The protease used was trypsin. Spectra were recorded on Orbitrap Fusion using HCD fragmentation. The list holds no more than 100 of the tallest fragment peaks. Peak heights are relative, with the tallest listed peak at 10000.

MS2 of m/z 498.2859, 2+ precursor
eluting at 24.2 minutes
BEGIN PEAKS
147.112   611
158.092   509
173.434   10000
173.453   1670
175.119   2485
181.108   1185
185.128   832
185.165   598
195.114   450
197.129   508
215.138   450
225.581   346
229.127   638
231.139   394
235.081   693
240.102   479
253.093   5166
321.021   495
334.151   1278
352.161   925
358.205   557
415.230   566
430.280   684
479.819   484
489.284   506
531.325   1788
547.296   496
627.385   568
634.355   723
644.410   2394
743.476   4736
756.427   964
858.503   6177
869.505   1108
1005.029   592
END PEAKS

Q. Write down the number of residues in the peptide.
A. 9 residues in total.

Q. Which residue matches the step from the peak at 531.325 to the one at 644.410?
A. The gap equals 113.085 and corresponds to leucine or isoleucine (L/I), which has a residue mass of 113.084.

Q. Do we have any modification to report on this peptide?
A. The answer is no.

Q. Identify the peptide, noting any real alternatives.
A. HDVLTAIAR
Estimated probability: 99%

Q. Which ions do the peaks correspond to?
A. y8 (858.50), b2 (253.09), y7 (743.48), y1 (175.12), y6 (644.41), y5 (531.33), b3-H2O (334.15), b3 (352.16), int AI (185.13), b2-H2O (235.08), y4 (430.28), y2-NH3 (229.13), y6-NH3 (627.39), y1-NH3 (158.09), int LT-H2O (197.13), parent-H2O^2 (489.28), int LT (215.14)

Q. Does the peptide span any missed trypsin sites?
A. Zero missed sites.

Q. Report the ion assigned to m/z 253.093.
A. That's b2 at m/z 253.093, in other words the first 2 residues (HD), charge 1+.

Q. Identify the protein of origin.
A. Iron-dependent hydrogenase (CD630_08930, Q18A87), residues 13 to 21.

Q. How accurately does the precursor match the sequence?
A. Error +1.3 ppm vs. calculated m/z 498.2853.